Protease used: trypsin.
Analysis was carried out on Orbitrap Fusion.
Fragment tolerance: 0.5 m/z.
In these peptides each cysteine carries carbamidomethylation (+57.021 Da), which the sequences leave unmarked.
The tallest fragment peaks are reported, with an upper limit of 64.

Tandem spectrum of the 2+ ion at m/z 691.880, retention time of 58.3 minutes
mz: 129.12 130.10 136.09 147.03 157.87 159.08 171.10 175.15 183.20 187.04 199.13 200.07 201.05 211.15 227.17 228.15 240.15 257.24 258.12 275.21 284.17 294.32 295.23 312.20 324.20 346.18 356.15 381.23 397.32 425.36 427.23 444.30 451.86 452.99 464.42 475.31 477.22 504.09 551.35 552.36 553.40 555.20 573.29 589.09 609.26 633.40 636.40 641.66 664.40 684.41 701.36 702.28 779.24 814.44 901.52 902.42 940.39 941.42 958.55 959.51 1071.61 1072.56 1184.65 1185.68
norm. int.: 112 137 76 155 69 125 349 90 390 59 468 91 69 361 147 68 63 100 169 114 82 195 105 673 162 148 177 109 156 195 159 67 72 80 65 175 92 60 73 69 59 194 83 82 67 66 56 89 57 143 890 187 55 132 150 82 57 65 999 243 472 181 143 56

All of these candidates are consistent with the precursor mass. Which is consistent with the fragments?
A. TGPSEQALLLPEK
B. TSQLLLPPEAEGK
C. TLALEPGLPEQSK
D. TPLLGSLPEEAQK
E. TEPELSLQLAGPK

Candidate D. A count of matched b and y ions gives 3 for A, 3 for B, 3 for C, 15 for D and 2 for E.

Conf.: high
Matched peaks:
129.12 → y1-18
130.10 → y1-17
147.03 → y1
171.10 → a2
199.13 → b2
257.24 → y2-18
258.12 → y2-17
275.21 → y2
284.17 → a3
312.20 → b3
346.18 → y3
397.32 → a4
425.36 → b4
464.42 → b5-18
475.31 → y4
551.35 → b6-18
641.66 → y12^2
664.40 → b7-18
684.41 → y6-17
701.36 → y6
702.28 → y6+i
814.44 → y7
901.52 → y8
902.42 → y8+i
940.39 → y9-18
941.42 → y9-17
958.55 → y9
959.51 → y9+i
1071.61 → y10
1072.56 → y10+i
1184.65 → y11
1185.68 → y11+i